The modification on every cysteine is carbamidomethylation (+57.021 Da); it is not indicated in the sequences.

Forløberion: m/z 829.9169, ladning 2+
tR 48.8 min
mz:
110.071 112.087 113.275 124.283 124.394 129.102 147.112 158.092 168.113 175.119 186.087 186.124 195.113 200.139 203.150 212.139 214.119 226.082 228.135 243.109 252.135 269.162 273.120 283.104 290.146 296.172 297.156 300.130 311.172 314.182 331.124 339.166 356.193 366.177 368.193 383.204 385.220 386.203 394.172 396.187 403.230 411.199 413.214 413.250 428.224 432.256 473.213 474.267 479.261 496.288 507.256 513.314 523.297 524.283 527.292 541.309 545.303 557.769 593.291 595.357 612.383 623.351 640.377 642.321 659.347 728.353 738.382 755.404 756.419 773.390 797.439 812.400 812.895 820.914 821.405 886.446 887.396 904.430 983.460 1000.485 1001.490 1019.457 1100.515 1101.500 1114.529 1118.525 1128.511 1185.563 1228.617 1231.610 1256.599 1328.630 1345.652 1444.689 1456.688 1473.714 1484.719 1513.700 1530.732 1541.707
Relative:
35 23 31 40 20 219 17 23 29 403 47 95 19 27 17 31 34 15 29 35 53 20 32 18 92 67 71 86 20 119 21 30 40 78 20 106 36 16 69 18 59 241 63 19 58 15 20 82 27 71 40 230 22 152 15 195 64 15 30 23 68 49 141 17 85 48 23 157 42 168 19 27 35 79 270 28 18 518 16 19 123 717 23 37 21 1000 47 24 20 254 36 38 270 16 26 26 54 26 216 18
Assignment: KGQNIVDMNNAAIDR
Probability correct: 99%
Modified residues: none; Molecular formula: C67H115N23O24S; Error: -0.8 ppm; Cleavages seen: 14 of 14; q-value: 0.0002
Fragment annotation: 175.119 y1; 290.146 y2; 403.230 y3; 474.267 y4; 545.303 y5; 659.347 y6; 773.390 y7; 904.430 y8; 1019.457 y9; 1118.525 y10; 1231.610 y11; 1345.652 y12; 1473.714 y13; 1530.732 y14; 186.124 b2; 314.182 b3; 428.224 b4; 541.309 b5; 640.377 b6; 755.404 b7; 886.446 b8; 1000.485 b9; 1114.529 b10; 557.769 b10++; 1185.563 b11; 593.291 b11++; 1256.599 b12; 1484.719 b14; 158.092 y1-NH3; 273.120 y2-NH3; 385.220 y3-H2O; 386.203 y3-NH3; 527.292 y5-H2O; 642.321 y6-NH3; 887.396 y8-NH3; 1100.515 y10-H2O; 1101.500 y10-NH3; 1328.630 y12-NH3; 1456.688 y13-NH3; 728.353 y13-H2O++; 1513.700 y14-NH3; 168.113 b2-H2O; 296.172 b3-H2O; 297.156 b3-NH3; 411.199 b4-NH3; 523.297 b5-H2O; 524.283 b5-NH3; 623.351 b6-NH3; 738.382 b7-NH3; 983.460 b9-NH3; 513.314 a5; 612.383 a6; 1228.617 a12; 820.914 p-H2O++; 821.405 p-NH3++; 186.087 int GQ; 200.139 int NI-CO; 228.135 int NI; 243.109 int QN; 300.130 int GQN; 356.193 int QNI; 413.214 int GQNI; 112.087 immonium R-NH3

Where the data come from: The enzyme used for digestion was trypsin. Mass spectrometer: Orbitrap Exploris 480. Fragmentation method: HCD.